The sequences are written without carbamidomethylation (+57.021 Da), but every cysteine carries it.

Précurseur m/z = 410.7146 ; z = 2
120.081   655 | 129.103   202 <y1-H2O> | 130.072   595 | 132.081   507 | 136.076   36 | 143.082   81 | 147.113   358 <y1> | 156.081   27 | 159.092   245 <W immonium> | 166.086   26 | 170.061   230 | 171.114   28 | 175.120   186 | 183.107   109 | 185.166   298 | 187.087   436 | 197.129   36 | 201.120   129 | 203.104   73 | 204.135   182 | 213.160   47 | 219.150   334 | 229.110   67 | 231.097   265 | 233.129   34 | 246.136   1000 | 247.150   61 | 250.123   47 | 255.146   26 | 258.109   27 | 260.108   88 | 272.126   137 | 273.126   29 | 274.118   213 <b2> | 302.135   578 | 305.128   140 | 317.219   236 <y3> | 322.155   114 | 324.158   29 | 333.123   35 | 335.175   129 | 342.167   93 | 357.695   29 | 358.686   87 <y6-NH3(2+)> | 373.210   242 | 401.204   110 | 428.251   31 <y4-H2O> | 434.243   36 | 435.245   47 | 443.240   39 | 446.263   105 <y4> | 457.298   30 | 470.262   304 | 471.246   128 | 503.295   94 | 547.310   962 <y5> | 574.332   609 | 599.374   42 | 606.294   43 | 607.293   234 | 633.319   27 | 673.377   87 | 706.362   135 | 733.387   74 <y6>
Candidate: SWTEAVK, secure, 98%
Mods: none | Calculated monoisotopic mass: 819.4127 Da | Explained intensity: 22% | Bond coverage: 5 of 6 | From protein: Glutamate--tRNA ligase 1 (gltX1, Q57DB3) | Residues: 407-413 | Organism: Brucella abortus

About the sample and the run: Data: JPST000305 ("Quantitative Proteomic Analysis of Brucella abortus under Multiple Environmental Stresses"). Sample organism: Brucella abortus. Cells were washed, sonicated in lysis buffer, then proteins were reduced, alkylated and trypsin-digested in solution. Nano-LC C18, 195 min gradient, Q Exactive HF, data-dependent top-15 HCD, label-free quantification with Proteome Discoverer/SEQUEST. The protease here was trypsin.